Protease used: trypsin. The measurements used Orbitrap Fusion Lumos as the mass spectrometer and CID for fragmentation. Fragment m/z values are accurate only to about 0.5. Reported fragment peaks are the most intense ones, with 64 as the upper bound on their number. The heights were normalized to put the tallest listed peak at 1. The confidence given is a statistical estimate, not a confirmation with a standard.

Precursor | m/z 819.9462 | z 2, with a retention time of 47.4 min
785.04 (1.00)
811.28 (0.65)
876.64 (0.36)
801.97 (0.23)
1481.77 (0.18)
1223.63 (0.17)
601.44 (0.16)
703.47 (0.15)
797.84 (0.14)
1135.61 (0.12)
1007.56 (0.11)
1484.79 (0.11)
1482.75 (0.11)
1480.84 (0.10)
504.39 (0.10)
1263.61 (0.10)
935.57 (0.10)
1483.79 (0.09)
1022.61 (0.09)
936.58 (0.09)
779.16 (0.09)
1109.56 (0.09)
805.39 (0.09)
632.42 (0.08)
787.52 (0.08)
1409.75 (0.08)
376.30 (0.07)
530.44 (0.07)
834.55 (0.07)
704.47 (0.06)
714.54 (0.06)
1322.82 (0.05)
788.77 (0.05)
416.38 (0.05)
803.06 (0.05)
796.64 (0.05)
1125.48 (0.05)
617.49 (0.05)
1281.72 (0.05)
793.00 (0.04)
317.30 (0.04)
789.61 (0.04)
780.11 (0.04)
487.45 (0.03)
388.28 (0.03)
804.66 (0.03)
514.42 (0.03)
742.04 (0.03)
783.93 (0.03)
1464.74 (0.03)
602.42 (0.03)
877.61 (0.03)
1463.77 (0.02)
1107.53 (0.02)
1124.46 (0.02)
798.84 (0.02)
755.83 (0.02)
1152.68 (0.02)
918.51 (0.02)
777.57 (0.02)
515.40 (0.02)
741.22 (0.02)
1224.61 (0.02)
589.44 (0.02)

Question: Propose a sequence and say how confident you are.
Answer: (+229.16)-SVNSSTMAQQK(+229.16) 0.99

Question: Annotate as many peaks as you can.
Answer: 317.30 (b(1)), 376.30 (y(1)), 388.28 (a(2)), 416.38 (b(2)), 487.45 (y(2)-NH3), 504.39 (y(2)), 530.44 (b(3)), 589.44 (a(4)), 617.49 (b(4)), 632.42 (y(3)), 703.47 (y(4)), 777.57 (a(6)), 787.52 (b(6)-H2O), 805.39 (b(6)), 811.28 (prec-H2O^2+), 834.55 (y(5)), 935.57 (y(6)), 1007.56 (b(8)), 1022.61 (y(7)), 1109.56 (y(8)), 1135.61 (b(9)), 1223.63 (y(9)), 1224.61 (y(9) isotope), 1263.61 (b(10)), 1322.82 (y(10))

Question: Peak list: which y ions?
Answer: y1, y2, y3, y4, y5, y6, y7, y8, y9 and y10.